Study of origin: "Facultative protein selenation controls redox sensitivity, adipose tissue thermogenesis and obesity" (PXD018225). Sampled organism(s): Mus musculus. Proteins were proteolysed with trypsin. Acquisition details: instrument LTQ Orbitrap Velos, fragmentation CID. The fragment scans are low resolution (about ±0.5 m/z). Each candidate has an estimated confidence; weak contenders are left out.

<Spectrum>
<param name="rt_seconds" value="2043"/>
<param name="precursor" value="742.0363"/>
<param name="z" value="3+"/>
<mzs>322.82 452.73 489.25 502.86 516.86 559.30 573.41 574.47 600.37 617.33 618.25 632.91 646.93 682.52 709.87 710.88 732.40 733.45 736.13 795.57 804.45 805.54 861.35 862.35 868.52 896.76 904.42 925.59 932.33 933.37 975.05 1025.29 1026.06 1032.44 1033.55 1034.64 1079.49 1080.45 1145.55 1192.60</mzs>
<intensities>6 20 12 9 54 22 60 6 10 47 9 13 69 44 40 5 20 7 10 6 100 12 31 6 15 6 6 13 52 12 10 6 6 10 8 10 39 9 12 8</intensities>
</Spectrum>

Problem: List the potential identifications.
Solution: [+229.1629]-REEMEQLFAEDQGGVTR
Est. probability: 99%

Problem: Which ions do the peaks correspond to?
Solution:
322.82 → b(3)^2+
452.73 → b(5)^2+
489.25 → y(5)
516.86 → b(6)^2+
573.41 → b(7)^2+
600.37 → y(6)-NH3
617.33 → y(6)
618.25 → y(6) isotope
646.93 → b(8)^2+
682.52 → b(9)^2+
732.40 → y(7)
733.45 → y(7) isotope
736.13 → parent-H2O^3+
795.57 → b(11)-H2O^2+
804.45 → b(11)^2+
861.35 → y(8)
862.35 → y(8) isotope
868.52 → b(12)^2+
896.76 → b(13)^2+
904.42 → b(5)
925.59 → b(14)^2+
932.33 → y(9)
933.37 → y(9) isotope
975.05 → b(15)^2+
1025.29 → b(16)^2+
1032.44 → b(6)
1033.55 → b(6) isotope
1079.49 → y(10)
1080.45 → y(10) isotope
1145.55 → b(7)
1192.60 → y(11)

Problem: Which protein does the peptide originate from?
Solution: Thyroid hormone receptor interactor 11 (Trip11, E9Q512), residues 1811 to 1827.

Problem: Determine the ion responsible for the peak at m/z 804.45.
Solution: Assignment for m/z 804.45: b(11)^2+, i.e. the first 11 residues (REEMEQLFAED), charge 2+.

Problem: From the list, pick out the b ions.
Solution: b3, b5, b6, b7, b8, b9, b11, b12, b13, b14, b15 and b16.